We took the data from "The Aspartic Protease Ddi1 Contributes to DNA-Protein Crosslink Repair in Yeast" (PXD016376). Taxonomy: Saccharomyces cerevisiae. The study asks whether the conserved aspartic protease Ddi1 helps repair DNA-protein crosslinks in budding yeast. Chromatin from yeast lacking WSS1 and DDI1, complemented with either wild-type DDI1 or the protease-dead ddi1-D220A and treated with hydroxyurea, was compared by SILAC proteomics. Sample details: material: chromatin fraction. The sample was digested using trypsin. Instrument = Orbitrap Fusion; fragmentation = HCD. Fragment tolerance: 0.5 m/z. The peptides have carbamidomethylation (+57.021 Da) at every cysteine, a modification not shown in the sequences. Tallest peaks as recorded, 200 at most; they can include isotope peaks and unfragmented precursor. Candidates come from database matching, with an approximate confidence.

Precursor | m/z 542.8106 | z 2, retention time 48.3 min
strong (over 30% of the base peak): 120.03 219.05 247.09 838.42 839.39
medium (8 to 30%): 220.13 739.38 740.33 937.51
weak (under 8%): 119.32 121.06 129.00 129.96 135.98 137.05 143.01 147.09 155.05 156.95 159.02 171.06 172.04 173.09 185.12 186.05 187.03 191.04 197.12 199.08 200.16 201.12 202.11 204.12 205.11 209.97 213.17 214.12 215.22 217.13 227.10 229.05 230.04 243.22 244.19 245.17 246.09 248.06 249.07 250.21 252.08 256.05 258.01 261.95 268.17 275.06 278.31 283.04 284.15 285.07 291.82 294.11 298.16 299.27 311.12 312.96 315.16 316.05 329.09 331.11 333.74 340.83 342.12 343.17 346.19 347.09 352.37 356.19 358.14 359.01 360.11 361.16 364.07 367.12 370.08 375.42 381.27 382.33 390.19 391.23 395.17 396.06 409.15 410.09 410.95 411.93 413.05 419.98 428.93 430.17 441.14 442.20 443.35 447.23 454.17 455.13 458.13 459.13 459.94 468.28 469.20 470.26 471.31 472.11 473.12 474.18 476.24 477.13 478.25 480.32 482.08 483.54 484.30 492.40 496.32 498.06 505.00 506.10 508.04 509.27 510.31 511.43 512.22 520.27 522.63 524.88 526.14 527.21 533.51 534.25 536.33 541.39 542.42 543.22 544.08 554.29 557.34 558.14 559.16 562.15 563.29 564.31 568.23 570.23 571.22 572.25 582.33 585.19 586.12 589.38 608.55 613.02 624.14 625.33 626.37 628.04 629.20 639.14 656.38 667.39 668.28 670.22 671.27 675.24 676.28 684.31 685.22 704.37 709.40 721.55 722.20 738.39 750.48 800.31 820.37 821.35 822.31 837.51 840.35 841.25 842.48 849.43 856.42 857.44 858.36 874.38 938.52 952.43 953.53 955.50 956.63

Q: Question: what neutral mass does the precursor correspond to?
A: Multiplying (m/z − 1.00728) by 2 gives a neutral mass of 1083.607 Da.

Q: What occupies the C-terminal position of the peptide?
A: Lysine, i.e. K.

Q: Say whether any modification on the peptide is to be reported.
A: Yes, this peptide carries a heavy SILAC label on K9.

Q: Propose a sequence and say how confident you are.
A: FVVNDELLK[+8.0142]
Estimated probability: 99%

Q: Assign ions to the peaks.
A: 137.05 is y1-H2O, 155.05 is y1, 219.05 is a2, 229.05 is b2-H2O, 247.09 is b2, 268.17 is y2, 381.27 is y3, 382.33 is y3 M+1, 510.31 is y4, 511.43 is y4 M+1, 625.33 is y5, 626.37 is y5 M+1, 739.38 is y6, 740.33 is y6 M+1, 838.42 is y7, 839.39 is y7 M+1, 937.51 is y8, 938.52 is y8 M+1

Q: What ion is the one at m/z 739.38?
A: m/z 739.38 represents y6, namely the last 6 residues (NDELLK), charge 1+.

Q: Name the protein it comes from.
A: eIF-2-alpha kinase activator GCN1 (GCN1, P33892), residues 1098 to 1106.

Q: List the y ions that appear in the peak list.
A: y1, y2, y3, y4, y5, y6, y7 and y8.